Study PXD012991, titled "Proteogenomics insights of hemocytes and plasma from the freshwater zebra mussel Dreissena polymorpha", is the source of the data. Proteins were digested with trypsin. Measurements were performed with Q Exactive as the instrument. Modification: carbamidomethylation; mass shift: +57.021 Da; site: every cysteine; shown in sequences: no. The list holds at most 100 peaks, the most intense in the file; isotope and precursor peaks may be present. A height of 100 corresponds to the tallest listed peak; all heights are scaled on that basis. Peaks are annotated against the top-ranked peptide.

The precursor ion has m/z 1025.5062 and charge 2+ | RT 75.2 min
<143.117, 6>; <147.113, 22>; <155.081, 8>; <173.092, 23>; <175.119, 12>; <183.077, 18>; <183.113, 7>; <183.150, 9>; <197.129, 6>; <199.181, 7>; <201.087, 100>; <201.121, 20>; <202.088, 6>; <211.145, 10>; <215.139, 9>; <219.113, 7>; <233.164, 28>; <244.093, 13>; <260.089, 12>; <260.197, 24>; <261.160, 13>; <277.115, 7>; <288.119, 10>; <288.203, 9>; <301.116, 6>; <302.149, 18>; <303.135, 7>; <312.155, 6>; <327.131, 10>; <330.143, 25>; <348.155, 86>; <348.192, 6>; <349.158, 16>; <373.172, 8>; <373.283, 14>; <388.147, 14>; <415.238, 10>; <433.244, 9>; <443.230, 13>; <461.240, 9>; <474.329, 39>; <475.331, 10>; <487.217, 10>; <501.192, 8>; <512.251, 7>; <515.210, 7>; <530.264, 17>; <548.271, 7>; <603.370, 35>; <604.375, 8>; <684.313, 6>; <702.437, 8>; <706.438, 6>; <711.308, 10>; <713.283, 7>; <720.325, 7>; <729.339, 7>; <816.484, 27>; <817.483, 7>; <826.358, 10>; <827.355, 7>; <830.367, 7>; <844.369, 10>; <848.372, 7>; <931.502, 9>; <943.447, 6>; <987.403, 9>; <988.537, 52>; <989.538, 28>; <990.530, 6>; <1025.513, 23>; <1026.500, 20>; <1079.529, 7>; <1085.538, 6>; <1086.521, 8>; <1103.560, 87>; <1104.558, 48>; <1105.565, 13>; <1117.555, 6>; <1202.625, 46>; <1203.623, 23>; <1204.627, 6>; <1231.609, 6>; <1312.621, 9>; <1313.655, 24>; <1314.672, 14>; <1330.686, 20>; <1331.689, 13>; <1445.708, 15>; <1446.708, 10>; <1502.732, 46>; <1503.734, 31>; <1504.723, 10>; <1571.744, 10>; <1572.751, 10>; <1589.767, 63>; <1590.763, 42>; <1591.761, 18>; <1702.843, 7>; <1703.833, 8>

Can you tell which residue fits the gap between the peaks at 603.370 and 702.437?
A residue mass of 99.068, that of valine (V), matches the observed gap of 99.067.

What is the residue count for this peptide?
It contains 19 residues.

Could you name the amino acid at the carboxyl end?
Lysine, symbol K.

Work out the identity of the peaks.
{"147.11": "y1", "260.20": "y2", "373.28": "y3", "474.33": "y4", "603.37": "y5", "702.44": "y6", "816.48": "y7", "931.50": "y8", "988.54": "y9", "1103.56": "y10", "1202.63": "y11", "1330.69": "y12", "1445.71": "y13", "1502.73": "y14", "1589.77": "y15", "1702.84": "y16", "201.09": "b2", "348.16": "b3", "461.24": "b4", "548.27": "b5", "720.33": "b7", "848.37": "b8", "1085.54": "y10-H2O", "1313.66": "y12-NH3", "1571.74": "y15-H2O", "1572.75": "y15-NH3", "183.08": "b2-H2O", "330.14": "b3-H2O", "443.23": "b4-H2O", "530.26": "b5-H2O", "830.37": "b8-H2O", "173.09": "a2", "433.24": "a4", "197.13": "TL-H2O internal", "215.14": "TL internal", "219.11": "AF internal", "233.16": "FL-CO internal", "244.09": "DQ internal", "260.09": "SGD internal", "261.16": "FL internal", "301.12": "GDQ internal", "348.19": "FLS internal", "373.17": "LSGD internal", "388.15": "SGDQ internal", "202.09": "b2 13C", "349.16": "b3 13C", "475.33": "y4 13C", "604.38": "y5 13C", "817.48": "y7 13C", "989.54": "y9 13C", "1104.56": "y10 13C", "1105.57": "y10 13C2", "1203.62": "y11 13C", "1204.63": "y11 13C2", "1331.69": "y12 13C", "1446.71": "y13 13C", "1503.73": "y14 13C", "1590.76": "y15 13C", "1591.76": "y15 13C2", "1703.83": "y16 13C"}

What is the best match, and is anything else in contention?
EAFLSGDQVDGDNVETLIK
Posterior probability: 0.99

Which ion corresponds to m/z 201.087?
Identity of m/z 201.087: b2 - the first 2 residues (EA), charge 1+.

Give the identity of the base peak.
The annotation at m/z 201.087 is b2, which stands for the first 2 residues (EA), charge 1+.

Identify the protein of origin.
SH3 domain-containing protein (DPMN_194384, A0A9D3XYY4), residues 1118 to 1136 (not unique: other genes encoding it, 2).